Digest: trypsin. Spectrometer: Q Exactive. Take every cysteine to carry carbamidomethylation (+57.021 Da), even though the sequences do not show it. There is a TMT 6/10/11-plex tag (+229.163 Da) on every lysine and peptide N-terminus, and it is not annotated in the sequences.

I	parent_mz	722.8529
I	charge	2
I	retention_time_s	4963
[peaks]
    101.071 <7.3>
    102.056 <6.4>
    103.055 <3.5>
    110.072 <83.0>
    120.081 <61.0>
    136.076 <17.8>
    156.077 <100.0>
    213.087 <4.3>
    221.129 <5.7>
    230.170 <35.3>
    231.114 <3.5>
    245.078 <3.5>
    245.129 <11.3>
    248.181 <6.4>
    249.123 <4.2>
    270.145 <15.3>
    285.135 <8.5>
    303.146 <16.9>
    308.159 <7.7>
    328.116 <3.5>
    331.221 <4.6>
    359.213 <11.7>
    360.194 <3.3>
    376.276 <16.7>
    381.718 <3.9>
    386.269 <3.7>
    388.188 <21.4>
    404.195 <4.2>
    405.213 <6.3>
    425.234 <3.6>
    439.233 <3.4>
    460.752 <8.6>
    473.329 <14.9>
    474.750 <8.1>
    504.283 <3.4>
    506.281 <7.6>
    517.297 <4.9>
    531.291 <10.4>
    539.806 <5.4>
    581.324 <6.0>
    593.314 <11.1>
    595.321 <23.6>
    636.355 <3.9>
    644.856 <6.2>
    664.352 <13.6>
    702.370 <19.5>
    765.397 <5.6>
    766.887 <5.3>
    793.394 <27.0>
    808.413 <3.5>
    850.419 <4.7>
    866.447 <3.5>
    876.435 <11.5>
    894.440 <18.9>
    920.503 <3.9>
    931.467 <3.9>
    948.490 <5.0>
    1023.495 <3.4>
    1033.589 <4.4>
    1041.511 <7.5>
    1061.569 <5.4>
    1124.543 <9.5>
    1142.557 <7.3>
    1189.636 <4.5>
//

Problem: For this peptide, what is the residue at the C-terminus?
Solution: Histidine, H.

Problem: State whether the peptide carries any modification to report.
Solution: No modification to report.

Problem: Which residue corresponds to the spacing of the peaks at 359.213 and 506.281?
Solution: Here the gap is 147.068, a match for phenylalanine (F) with its residue mass of 147.068.

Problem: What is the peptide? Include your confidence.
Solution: EFSAETFTFH (99%)

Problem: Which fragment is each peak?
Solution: 102.06 E immonium; 110.07 H immonium; 120.08 F immonium; 156.08 y1; 221.13 internal-TF-CO; 230.17 intact tag; 231.11 internal-TF-H2O; 249.12 internal-TF; 285.14 y2-H2O; 303.15 y2; 331.22 a1; 359.21 b1; 404.20 y3; 506.28 b2; 593.31 b3; 636.36 a4; 664.35 b4; 765.40 a5; 793.39 b5; 866.45 a6; 876.44 b6-H2O; 894.44 b6; 1023.50 b7-H2O; 1041.51 b7; 1124.54 b8-H2O; 1142.56 b8

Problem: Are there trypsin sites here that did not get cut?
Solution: There are none.

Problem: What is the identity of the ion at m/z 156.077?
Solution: The peak at m/z 156.077 belongs to y1, i.e. the last residue (H), charge 1+.

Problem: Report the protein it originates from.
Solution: Albumin (ALB, P49064), residues 525 to 534.

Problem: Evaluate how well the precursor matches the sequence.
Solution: Expected m/z 722.8509; deviation +2.7 ppm.